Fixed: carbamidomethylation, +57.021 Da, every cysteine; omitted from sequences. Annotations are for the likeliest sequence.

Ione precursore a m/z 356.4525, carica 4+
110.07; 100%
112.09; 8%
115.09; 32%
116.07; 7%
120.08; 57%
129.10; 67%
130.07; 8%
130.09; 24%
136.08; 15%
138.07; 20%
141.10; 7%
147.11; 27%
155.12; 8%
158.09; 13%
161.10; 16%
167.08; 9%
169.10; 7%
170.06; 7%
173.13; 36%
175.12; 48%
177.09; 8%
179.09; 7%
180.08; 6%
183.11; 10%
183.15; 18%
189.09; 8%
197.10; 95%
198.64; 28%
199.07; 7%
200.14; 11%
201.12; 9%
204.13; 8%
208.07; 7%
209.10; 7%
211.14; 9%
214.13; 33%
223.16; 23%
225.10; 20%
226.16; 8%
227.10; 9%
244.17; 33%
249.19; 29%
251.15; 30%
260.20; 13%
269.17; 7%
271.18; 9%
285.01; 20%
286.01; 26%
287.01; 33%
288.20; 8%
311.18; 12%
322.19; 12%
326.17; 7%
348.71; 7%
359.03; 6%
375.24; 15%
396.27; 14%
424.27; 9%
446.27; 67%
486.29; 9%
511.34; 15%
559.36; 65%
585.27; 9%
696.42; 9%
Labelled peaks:
175.12  y1
288.20  y2
375.24  y3
446.27  y4
559.36  y5
696.42  y6
348.71  y6^2
214.13  b2
311.18  b3
424.27  b4
158.09  y1-NH3
271.18  y2-NH3
197.10  b2-NH3
396.27  a4
322.19  HIA internal
326.17  PLD internal
110.07  Imm-H
112.09  Imm-R-NH3
What it could be: {"GRPLDTSHIASIR": "99%"}
Chemical formula: C60H103N21O19
Share of listed intensity explained: 40%
Backbone bonds with an ion: 9 of 12
Protein's organism: Mus musculus

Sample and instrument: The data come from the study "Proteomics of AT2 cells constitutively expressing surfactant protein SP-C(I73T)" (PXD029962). Sampled organism(s): Mus musculus. Conditions of this sample: strain: C57BL/6J; material: isolated lung alveolar type 2 cells; genotype: Sftpc I73T knock-in with Emc3 deletion in AT2 cells (I73T/CreERT;Emc3 flox/flox). The digesting enzyme was trypsin. Note that the data were acquired on Q Exactive HF with HCD fragmentation.